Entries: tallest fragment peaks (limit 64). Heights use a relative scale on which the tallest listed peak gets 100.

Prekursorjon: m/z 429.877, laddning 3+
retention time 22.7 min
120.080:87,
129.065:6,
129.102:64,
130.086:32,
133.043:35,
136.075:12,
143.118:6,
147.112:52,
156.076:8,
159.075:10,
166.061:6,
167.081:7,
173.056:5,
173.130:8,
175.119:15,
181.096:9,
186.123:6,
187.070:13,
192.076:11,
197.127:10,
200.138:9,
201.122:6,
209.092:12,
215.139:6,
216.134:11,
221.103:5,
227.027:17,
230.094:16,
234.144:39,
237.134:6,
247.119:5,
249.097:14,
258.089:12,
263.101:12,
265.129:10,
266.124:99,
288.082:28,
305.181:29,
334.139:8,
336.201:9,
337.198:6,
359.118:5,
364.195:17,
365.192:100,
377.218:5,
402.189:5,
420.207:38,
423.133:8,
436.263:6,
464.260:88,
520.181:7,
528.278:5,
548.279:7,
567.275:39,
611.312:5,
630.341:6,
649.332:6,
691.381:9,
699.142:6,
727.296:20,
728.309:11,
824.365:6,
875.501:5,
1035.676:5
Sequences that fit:
1. [+57.0215]-AHVVPC[+57.0215]FDASK	80%
2. AH[+57.0215]VVPC[+57.0215]FDASK	10%
Same sequence; the site is what is uncertain.
Identified fragments, taking the likeliest candidate:
120.080:87 = imm(F),
129.065:6 = b1,
129.102:64 = y1-18,
130.086:32 = y1-17,
133.043:35 = imm(C(cam)),
136.075:12 = unknown,
143.118:6 = unknown,
147.112:52 = y1,
156.076:8 = unknown,
159.075:10 = int AS,
166.061:6 = unknown,
167.081:7 = unknown,
173.056:5 = unknown,
173.130:8 = unknown,
175.119:15 = unknown,
181.096:9 = unknown,
186.123:6 = unknown,
187.070:13 = int DA,
192.076:11 = unknown,
197.127:10 = int VP,
200.138:9 = unknown,
201.122:6 = unknown,
209.092:12 = unknown,
215.139:6 = unknown,
216.134:11 = y2-18,
221.103:5 = unknown,
227.027:17 = unknown,
230.094:16 = int PC[+57.0215]-28,
234.144:39 = y2,
237.134:6 = int HV,
247.119:5 = unknown,
249.097:14 = unknown,
258.089:12 = int PC[+57.0215],
263.101:12 = int FD,
265.129:10 = unknown,
266.124:99 = b2,
288.082:28 = unknown,
305.181:29 = y3,
334.139:8 = int FDA,
336.201:9 = int HVV,
337.198:6 = a3,
359.118:5 = unknown,
364.195:17 = unknown,
365.192:100 = b3,
377.218:5 = unknown,
402.189:5 = unknown,
420.207:38 = y4,
423.133:8 = int C[+57.0215]FD,
436.263:6 = a4,
464.260:88 = b4,
520.181:7 = int PC[+57.0215]FD,
528.278:5 = unknown,
548.279:7 = unknown,
567.275:39 = y5,
611.312:5 = unknown,
630.341:6 = unknown,
649.332:6 = unknown,
691.381:9 = unknown,
699.142:6 = unknown,
727.296:20 = unknown,
728.309:11 = unknown,
824.365:6 = y7,
875.501:5 = unknown,
1035.676:5 = unknown

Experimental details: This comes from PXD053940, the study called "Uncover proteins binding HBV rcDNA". Material from Homo sapiens was analysed. Sample conditions: strain: HepG2-NTCP-K7; material: cell extract; time: 5 min; extract: streptavidin bead pull-down, urea elution. The digesting enzyme was trypsin. How were the spectra acquired? On Orbitrap Exploris 480, using HCD.